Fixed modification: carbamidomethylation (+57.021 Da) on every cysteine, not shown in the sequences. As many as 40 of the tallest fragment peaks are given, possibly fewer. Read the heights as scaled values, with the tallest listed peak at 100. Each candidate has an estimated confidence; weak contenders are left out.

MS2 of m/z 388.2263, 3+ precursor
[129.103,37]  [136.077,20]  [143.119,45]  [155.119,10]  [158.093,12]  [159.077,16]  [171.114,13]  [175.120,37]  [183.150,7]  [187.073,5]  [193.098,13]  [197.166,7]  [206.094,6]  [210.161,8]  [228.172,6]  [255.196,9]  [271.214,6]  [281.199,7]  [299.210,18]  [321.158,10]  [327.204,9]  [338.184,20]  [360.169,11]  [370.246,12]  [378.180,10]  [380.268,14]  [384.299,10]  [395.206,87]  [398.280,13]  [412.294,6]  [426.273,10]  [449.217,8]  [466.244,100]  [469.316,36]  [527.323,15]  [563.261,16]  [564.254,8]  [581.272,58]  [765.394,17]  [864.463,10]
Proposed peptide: AVKVAIDAGYR, 0.99
PTMs: none | Precursor mass error: +5.5 ppm | Explained intensity: 77% | Bond coverage: 9 of 10 | Organism: Homo sapiens | Neutral mass: 1161.657 Da
What each peak is: 136.077 -> imm. Y | 143.119 -> a2+ | 158.093 -> y1-NH3+ | 159.077 -> internal-DA-CO | 171.114 -> b2+ | 175.120 -> y1+ | 187.073 -> internal-DA | 228.172 -> internal-VK | 271.214 -> a3+ | 281.199 -> b3-H2O+ | 299.210 -> b3+ | 321.158 -> y2-NH3+ | 338.184 -> y2+ | 378.180 -> y3-NH3+ | 380.268 -> b4-H2O+ | 395.206 -> y3+ | 398.280 -> b4+ | 412.294 -> internal-KVAI | 449.217 -> y4-NH3+ | 466.244 -> y4+ | 469.316 -> b5+ | 563.261 -> y5-H2O+ | 581.272 -> y5+ | 765.394 -> y7+ | 864.463 -> y8+

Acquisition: The sample originates from Homo sapiens. Precursors were fragmented using HCD.